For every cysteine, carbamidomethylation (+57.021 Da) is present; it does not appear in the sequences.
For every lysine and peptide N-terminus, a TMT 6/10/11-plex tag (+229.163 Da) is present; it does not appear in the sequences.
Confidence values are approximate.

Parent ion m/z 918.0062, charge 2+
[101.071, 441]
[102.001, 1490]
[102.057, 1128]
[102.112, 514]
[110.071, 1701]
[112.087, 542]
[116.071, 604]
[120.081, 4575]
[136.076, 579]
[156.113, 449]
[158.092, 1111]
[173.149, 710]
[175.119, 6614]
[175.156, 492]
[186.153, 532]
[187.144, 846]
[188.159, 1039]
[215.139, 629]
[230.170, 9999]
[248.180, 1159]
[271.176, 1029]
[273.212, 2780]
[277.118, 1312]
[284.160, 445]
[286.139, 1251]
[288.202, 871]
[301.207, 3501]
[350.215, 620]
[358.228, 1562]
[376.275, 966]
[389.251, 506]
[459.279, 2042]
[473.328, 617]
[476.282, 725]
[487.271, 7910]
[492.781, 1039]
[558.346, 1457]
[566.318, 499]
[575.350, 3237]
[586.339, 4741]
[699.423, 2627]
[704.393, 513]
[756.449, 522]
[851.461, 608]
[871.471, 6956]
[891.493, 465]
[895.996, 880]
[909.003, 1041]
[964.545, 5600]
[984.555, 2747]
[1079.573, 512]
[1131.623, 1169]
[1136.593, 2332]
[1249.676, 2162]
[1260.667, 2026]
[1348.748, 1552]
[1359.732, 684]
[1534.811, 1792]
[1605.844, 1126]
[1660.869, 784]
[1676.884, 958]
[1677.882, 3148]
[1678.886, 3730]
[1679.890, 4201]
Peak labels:
112.087 → immonium R-NH3
120.081 → immonium F
158.092 → y1-NH3
175.119 → y1
187.144 → int(TI-CO)
215.139 → int(TI)
230.170 → tag ion
271.176 → y2-NH3
273.212 → a1
277.118 → int(FE)
286.139 → int(GEV)
288.202 → y2
301.207 → b1
358.228 → b2
389.251 → y3
459.279 → a3
476.282 → y4
487.271 → b3
558.346 → a4
575.350 → y5
586.339 → b4
699.423 → b5
704.393 → y6
756.449 → b6
851.461 → y7
871.471 → b7
909.003 → precursor-H2O++
964.545 → y8
984.555 → b8
1079.573 → y9
1131.623 → b9
1136.593 → y10
1249.676 → y11
1260.667 → b10
1348.748 → y12
1359.732 → b11
1534.811 → y14
Interpretation: AGEVLGDLFEVSTIR (prob. 99%)
Mods: only the fixed ones | Calculated mass: 1834.0039 Da | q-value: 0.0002 | Organism: Oreochromis niloticus | Precursor neutral mass: 1833.998 Da | Order not shown by the fragments: none

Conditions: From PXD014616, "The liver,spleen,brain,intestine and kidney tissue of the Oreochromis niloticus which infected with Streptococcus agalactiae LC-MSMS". The sample is from Oreochromis niloticus niloticus. Experimental condition: fraction: 10. The protease used was trypsin. Measured on Q Exactive (HCD).